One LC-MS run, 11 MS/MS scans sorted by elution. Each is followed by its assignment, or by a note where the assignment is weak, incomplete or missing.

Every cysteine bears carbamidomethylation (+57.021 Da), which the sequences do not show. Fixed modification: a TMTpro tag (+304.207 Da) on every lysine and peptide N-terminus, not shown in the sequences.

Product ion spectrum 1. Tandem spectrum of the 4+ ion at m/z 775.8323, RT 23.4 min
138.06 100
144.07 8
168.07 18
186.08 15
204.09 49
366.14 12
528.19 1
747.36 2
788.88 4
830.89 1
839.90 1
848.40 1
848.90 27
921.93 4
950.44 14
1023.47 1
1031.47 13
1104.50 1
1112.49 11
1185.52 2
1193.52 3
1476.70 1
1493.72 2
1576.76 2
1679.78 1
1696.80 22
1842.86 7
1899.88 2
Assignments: none made
Proposed peptide: none found

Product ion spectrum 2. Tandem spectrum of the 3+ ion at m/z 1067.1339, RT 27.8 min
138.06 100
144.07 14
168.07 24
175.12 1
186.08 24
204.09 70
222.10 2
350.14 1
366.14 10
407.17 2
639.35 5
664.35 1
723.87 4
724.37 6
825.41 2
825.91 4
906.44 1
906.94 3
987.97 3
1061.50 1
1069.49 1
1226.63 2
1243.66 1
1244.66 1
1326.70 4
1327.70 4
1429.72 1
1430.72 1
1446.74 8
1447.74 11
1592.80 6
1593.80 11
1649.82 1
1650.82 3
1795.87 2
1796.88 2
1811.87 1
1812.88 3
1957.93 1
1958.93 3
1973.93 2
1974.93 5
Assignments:
ion	m/z
HexNAc fragment oxonium	138.06
HexNAc fragment oxonium	144.07
HexNAc-2H2O oxonium	168.07
y1	175.12
HexNAc-H2O oxonium	186.08
HexNAc oxonium	204.09
HexHexNAc oxonium	366.14
y5	639.35
Y1 2+	723.87
Y1 2+ M+1	724.37
Y2 2+	825.41
Y3 2+	906.44
Y0	1243.66
Y0 M+1	1244.66
Y1	1446.74
Y1 M+1	1447.74
Y1+Fuc	1592.80
Y1+Fuc M+1	1593.80
Y2	1649.82
Y2+Fuc	1795.87
Y2+Fuc M+1	1796.88
Y3	1811.87
Y4	1973.93
Proposed peptide: ANDTSYIR, glycosylated (about 1956 Da of glycan, composition uncertain) (prob. 0.90)

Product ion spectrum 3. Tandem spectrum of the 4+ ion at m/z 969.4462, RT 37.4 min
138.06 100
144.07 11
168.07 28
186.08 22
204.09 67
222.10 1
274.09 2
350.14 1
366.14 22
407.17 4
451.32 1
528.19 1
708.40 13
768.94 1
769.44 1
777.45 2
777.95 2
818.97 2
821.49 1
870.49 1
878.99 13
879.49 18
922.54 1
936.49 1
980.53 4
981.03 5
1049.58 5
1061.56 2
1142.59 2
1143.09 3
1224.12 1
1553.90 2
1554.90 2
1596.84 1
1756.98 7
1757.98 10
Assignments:
ion	m/z
HexNAc fragment oxonium	138.06
HexNAc fragment oxonium	144.07
HexNAc-2H2O oxonium	168.07
HexNAc-H2O oxonium	186.08
HexNAc oxonium	204.09
HexHexNAc oxonium	366.14
y1	451.32
Hex2HexNAc oxonium	528.19
y3	708.40
Y0 2+	777.45
Y0 2+ M+1	777.95
y4	821.49
Y1 2+	878.99
Y1 2+ M+1	879.49
y5	922.54
Y2 2+	980.53
Y2 2+ M+1	981.03
Y3 2+	1061.56
Y4 2+	1142.59
Y4 2+ M+1	1143.09
Y0	1553.90
Y0 M+1	1554.90
Y1	1756.98
Y1 M+1	1757.98
Proposed peptide: GGNVTLPCK plus an N-glycan near 2321 Da; its composition is open (prob. 0.90)

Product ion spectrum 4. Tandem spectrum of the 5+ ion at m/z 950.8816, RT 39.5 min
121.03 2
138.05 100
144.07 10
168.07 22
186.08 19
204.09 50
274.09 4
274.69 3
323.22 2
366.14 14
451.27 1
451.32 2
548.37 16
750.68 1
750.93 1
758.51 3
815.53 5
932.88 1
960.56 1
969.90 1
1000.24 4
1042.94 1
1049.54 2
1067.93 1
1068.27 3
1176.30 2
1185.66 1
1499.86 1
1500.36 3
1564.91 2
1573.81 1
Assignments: none made
Proposed peptide: unassigned

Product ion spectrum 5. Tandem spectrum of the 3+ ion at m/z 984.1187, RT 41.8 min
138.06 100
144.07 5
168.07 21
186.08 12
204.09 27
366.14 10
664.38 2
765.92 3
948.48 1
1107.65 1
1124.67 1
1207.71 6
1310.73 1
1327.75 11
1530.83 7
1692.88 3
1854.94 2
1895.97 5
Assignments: none made
Proposed peptide: no confident match

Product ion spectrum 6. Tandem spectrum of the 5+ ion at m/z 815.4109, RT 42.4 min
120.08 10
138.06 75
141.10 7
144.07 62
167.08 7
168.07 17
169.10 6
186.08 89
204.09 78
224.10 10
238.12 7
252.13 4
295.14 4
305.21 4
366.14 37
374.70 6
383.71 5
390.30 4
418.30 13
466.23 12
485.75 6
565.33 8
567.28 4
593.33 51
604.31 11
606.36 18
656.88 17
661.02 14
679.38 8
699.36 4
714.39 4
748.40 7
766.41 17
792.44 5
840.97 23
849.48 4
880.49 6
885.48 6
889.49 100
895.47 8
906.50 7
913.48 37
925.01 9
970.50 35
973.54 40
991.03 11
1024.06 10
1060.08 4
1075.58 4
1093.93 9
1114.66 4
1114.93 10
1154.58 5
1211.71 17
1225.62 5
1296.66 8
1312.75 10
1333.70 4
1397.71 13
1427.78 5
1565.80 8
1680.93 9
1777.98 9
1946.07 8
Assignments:
ion	m/z
imm F	120.08
HexNAc fragment oxonium	138.06
PA-CO internal	141.10
HexNAc fragment oxonium	144.07
HexNAc-2H2O oxonium	168.07
PA internal	169.10
HexNAc-H2O oxonium	186.08
HexNAc oxonium	204.09
PPG internal	252.13
intact tag	305.21
HexHexNAc oxonium	366.14
a1	390.30
b1	418.30
PPGVD internal	466.23
b2	565.33
PPGVDT internal	567.28
y14 3+	593.33
y8 2+	606.36
y9 2+	656.88
b3	679.38
y10 2+	714.39
b4-H2O	748.40
b4	766.41
y12 2+	792.44
y13 2+	840.97
b5-CH4SO	849.48
y14-H2O 2+	880.49
a5	885.48
y14 2+	889.49
b5-H2O	895.47
b6-CH4SO	906.50
b5	913.48
y15 2+	925.01
b6	970.50
y16 2+	973.54
y17 2+	1024.06
y7	1114.66
Y0 3+	1114.93
b8	1154.58
y8	1211.71
b9	1225.62
b10	1296.66
y9	1312.75
b11-CH4SO	1333.70
b11	1397.71
y10	1427.78
b13	1565.80
y13	1680.93
y14	1777.98
y16	1946.07
Proposed peptide: IM(ox)NSFGPSAATPAPPGVDTPPPSRPEK and O-linked sugar of composition HexNAc2Hex2 (+730.264 Da), position not fixed by the fragments (prob. 0.90)

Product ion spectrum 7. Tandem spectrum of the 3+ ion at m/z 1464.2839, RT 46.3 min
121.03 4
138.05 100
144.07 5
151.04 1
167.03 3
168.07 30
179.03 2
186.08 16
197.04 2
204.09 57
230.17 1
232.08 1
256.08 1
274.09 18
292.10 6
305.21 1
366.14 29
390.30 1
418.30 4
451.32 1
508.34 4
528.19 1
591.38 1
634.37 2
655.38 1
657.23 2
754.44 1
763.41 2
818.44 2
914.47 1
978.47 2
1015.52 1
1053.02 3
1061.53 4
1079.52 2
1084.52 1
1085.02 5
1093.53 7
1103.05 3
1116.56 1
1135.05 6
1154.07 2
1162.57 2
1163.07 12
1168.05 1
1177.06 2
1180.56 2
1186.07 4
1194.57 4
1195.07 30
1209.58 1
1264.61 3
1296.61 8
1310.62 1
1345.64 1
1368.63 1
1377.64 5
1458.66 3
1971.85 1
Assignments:
ion	m/z
HexNAc fragment oxonium	138.05
HexNAc fragment oxonium	144.07
HexNAc-2H2O oxonium	168.07
HexNAc-H2O oxonium	186.08
HexNAc oxonium	204.09
NeuAc-H2O oxonium	274.09
NeuAc oxonium	292.10
intact tag	305.21
HexHexNAc oxonium	366.14
a1	390.30
b1	418.30
y1	451.32
y2	508.34
Hex2HexNAc oxonium	528.19
y3-CH4SO	591.38
b3	634.37
y3	655.38
HexHexNAcNeuAc oxonium	657.23
y4-CH4SO	754.44
b4	763.41
y4	818.44
y5-CH4SO	914.47
y5	978.47
y6-CH4SO	1015.52
y6	1079.52
Y0 2+	1093.53
y7-CH4SO	1116.56
y7	1180.56
Y1 2+	1195.07
Y2 2+	1296.61
b9	1368.63
Y3 2+	1377.64
Y4 2+	1458.66
Proposed peptide: ISEEN(HexNAc4Hex5NeuAc2)ETTCYM(ox)GK (prob. 0.90)

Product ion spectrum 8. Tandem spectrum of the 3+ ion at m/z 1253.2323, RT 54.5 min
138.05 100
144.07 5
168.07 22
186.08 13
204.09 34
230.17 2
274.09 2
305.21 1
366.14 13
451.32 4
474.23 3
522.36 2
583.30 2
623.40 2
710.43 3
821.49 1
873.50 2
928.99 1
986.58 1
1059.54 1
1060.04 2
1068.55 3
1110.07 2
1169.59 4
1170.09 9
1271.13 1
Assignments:
ion	m/z
HexNAc fragment oxonium	138.05
HexNAc fragment oxonium	144.07
HexNAc-2H2O oxonium	168.07
HexNAc-H2O oxonium	186.08
HexNAc oxonium	204.09
intact tag	305.21
HexHexNAc oxonium	366.14
y1	451.32
y2	522.36
b2	583.30
y3	623.40
y4	710.43
y5	873.50
y6	986.58
Y1 2+	1169.59
Y1 2+ M+1	1170.09
Y2 2+	1271.13
Proposed peptide: YDFN(HexNAc4Hex5)SSMLYSTAK (prob. 0.90)

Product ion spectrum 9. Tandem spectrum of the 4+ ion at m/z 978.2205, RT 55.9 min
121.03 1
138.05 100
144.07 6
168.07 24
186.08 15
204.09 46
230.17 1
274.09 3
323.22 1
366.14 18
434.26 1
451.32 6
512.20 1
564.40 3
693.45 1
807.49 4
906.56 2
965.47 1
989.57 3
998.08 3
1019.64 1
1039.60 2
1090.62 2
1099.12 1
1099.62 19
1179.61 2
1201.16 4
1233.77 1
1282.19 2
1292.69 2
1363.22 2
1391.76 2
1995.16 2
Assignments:
ion	m/z
HexNAc fragment oxonium	138.05
HexNAc fragment oxonium	144.07
HexNAc-2H2O oxonium	168.07
HexNAc-H2O oxonium	186.08
HexNAc oxonium	204.09
HexHexNAc oxonium	366.14
b1	434.26
y1	451.32
HexHexNAcFuc oxonium	512.20
y2	564.40
y3	693.45
y4	807.49
y5	906.56
Y0 2+	998.08
y6	1019.64
Y1 2+	1099.62
Y2 2+	1201.16
y8	1233.77
Y3 2+	1282.19
Y4 2+	1363.22
Y0	1995.16
Proposed peptide: EVNDTLLVNELK, glycosylated (about 1915 Da of glycan, composition uncertain) (prob. 0.90)

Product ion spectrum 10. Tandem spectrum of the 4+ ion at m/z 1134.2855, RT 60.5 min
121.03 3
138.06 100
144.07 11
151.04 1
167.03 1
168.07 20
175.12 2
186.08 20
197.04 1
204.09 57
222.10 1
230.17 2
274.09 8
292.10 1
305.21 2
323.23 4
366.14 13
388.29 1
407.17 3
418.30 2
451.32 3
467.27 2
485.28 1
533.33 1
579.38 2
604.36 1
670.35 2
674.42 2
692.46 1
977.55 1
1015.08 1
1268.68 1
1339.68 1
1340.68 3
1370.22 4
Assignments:
ion	m/z
HexNAc fragment oxonium	138.06
HexNAc fragment oxonium	144.07
HexNAc-2H2O oxonium	168.07
y1	175.12
HexNAc-H2O oxonium	186.08
HexNAc oxonium	204.09
NeuAc-H2O oxonium	274.09
NeuAc oxonium	292.10
intact tag	305.21
HexHexNAc oxonium	366.14
b1	418.30
b2	533.33
b3	604.36
y6	674.42
Y0 2+	1268.68
Y1 2+	1370.22
Proposed peptide: LDAPTNLQFVN(HexNAc6Hex3NeuAc1)ETDSTVLVR isolated at M+2 (prob. 0.90)

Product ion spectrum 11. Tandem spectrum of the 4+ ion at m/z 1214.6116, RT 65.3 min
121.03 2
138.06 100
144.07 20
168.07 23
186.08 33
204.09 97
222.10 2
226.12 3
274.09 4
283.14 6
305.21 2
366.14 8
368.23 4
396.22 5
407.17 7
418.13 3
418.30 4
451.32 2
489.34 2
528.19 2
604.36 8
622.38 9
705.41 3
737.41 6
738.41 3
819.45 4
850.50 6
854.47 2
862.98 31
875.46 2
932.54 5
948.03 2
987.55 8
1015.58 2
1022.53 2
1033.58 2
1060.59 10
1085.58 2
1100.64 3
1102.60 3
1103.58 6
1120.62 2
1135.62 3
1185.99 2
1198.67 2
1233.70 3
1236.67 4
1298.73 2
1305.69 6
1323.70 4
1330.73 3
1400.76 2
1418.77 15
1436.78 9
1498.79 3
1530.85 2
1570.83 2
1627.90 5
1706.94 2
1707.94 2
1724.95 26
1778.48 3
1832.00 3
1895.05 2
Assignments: none made
Proposed peptide: none found

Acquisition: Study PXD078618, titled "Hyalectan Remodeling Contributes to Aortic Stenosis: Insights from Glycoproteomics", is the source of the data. The specimen is from Homo sapiens. Experimental condition: material: aortic valve leaflet; extract: guanidine HCl extract, glycopeptide enriched (HILIC-Z); multiplexed groups: control valve, noncalcified and calcified regions of diseased valve, pooled reference. The sample was digested using trypsin. Measured on Orbitrap Ascend (HCD).